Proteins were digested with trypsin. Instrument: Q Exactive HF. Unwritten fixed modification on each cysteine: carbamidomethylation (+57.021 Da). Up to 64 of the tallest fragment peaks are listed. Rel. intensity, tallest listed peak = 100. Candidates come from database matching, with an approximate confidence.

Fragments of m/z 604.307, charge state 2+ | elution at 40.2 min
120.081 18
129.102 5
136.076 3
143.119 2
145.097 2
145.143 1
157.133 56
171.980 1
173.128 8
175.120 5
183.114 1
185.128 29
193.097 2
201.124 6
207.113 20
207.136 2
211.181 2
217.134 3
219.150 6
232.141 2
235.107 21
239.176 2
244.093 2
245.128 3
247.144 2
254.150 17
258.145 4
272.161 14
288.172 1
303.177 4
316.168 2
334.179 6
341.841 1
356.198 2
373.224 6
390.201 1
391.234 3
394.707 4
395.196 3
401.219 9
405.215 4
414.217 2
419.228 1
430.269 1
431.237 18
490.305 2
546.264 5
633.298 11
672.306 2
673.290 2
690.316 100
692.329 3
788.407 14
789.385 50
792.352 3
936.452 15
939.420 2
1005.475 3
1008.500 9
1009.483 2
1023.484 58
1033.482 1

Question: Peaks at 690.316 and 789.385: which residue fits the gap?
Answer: The peaks are 99.069 apart, matching valine (V) with residue mass 99.068.

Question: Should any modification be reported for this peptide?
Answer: No.

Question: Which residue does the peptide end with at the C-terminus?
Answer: That is arginine (R).

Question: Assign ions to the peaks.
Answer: 175.120 (y1 +R), 232.141 (y2 +G), 303.177 (y3 +A), 431.237 (y4 +Q), 546.264 (y5 +D), 633.298 (y6 +S), 690.316 (y7 +G), 789.385 (y8 +V), 395.196 (y8^2), 936.452 (y9 +F), 1023.484 (y10 +S), 185.128 (b2 +AI), 272.161 (b3 +S), 419.228 (b4 +F), 672.306 (y7-18), 673.290 (y7-17), 1005.475 (y10-18), 254.150 (b3-18), 401.219 (b4-18), 157.133 (a2), 391.234 (a4), 173.128 (internal IS-28), 183.114 (internal IS-18), 201.124 (internal IS), 207.113 (internal SF-28), 219.150 (internal FV-28), 235.107 (internal SF), 244.093 (internal DQ), 247.144 (internal FV), 316.168 (internal SFV-18), 334.179 (internal SFV), 120.081 (imm. F)

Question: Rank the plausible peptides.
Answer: AISFVGSDQAGR
Posterior probability: 0.99

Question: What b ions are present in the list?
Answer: b2, b3 and b4.

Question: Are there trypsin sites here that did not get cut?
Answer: No site was missed.

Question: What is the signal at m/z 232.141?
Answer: At m/z 232.141: y2, corresponding to the last 2 residues (GR), charge 1+.

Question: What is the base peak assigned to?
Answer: m/z 690.316 is y7: the last 7 residues (GSDQAGR), charge 1+.